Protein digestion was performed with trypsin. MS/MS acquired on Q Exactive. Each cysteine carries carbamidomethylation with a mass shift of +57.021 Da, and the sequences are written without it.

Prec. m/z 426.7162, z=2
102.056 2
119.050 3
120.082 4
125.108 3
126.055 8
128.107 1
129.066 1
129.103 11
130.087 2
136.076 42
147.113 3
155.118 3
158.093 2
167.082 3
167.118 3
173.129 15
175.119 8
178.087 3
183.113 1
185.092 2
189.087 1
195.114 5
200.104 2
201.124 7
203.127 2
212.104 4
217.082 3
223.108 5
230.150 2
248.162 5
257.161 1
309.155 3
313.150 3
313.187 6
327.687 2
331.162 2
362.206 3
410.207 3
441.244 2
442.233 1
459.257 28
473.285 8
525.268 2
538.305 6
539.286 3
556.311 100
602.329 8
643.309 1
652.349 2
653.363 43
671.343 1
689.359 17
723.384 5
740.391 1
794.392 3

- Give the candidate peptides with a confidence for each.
  YSEAQVR (0.99)

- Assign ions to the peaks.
  102.056 (Imm-E) | 136.076 (Imm-Y) | 158.093 (y1-NH3) | 175.119 (y1) | 223.108 (a2) | 257.161 (y2-NH3) | 473.285 (y4) | 602.329 (y5) | 671.343 (y6-H2O) | 689.359 (y6)
Likely interfering peptide: LSPPPNTK (2+, m/z 427.24): 147.113 (y1) | 201.124 (b2) | 248.162 (y2) | 362.206 (y3) | 459.257 (y4) | 556.311 (y5) | 653.363 (y6) | 740.391 (y7)